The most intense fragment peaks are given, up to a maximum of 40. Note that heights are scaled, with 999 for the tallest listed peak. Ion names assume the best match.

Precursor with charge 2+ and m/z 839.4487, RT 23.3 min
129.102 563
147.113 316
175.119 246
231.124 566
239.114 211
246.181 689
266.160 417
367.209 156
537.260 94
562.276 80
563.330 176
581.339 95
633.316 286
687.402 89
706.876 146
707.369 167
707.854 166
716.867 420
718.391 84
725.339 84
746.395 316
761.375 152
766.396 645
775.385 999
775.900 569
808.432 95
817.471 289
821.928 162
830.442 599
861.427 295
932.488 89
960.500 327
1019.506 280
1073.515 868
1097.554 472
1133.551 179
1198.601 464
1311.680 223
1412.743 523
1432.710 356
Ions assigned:
129.10 y1-H2O
147.11 y1
239.11 int HT
246.18 y2
266.16 b2
367.21 b3
563.33 b5-H2O
581.34 b5
633.32 y6
706.88 y13 2+
707.85 b13-H2O 2+
716.87 b13 2+
718.39 b6
746.40 y7
766.40 b14 2+
817.47 b7
830.44 parent-H2O 2+
861.43 y8
932.49 b8
960.50 y9
1097.55 y10
1198.60 y11
1311.68 y12
1412.74 y13
1432.71 b13
Match: KHTLTHVDINTGDVK (confidence 99%)
Modified residues: none
Molecular formula: C72H120N22O24
Calculated monoisotopic mass: 1676.8846 Da
Error: -1.0 ppm
Backbone bonds with an ion: 10 of 14
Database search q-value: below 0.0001
Protein match: Succinate dehydrogenase [ubiquinone] flavoprotein subunit, mitochondrial (100119074, A0A7M6UDF0)
Residues: 621-635
Taxon: Nasonia vitripennis
Neutral mass: 1676.883 Da
Residues the ladder does not order: K1-H2, N10-D13

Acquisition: The sample originates from Nasonia vitripennis. Proteins were digested with trypsin. The mass spectrometer was Q Exactive HF.